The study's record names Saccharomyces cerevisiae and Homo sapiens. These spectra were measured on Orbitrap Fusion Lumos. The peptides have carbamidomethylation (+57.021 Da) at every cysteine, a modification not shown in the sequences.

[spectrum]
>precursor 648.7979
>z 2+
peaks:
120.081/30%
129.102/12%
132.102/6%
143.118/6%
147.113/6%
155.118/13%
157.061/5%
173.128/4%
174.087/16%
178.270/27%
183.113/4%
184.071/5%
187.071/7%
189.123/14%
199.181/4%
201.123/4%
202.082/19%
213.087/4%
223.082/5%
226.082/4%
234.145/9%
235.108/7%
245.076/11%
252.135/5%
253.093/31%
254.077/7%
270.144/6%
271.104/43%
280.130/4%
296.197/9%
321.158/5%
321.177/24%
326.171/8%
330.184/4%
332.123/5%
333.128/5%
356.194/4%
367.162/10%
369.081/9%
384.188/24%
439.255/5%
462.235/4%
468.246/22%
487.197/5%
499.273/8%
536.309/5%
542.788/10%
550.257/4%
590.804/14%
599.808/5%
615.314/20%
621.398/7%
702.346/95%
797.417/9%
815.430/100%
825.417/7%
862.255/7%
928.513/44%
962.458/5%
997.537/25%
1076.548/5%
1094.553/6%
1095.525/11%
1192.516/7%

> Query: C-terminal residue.
Lysine, K.

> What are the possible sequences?
1. NSS(+79.97)ILSFFSSK (confidence 98%)

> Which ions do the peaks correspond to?
  147.113 y1
  234.145 y2
  321.177 y3
  468.246 y4
  615.314 y5
  702.346 y6
  815.430 y7
  928.513 y8
  202.082 b2
  369.081 b3
  129.102 y1-18
  797.417 y7-18
  997.537 y9-98
  499.273 y9-98^2+
  542.788 y10-98^2+
  184.071 b2-18
  271.104 b3-98
  384.188 b4-98
  174.087 a2
  599.808 parent-98^2+
  173.128 int. LS-28
  183.113 int. LS-18
  201.123 int. LS
  235.108 int. SF
  120.081 Imm-F

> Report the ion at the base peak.
The peak at m/z 815.430 is the ion y7, which here means the last 7 residues (LSFFSSK), charge 1+.

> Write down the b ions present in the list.
b2 and b3.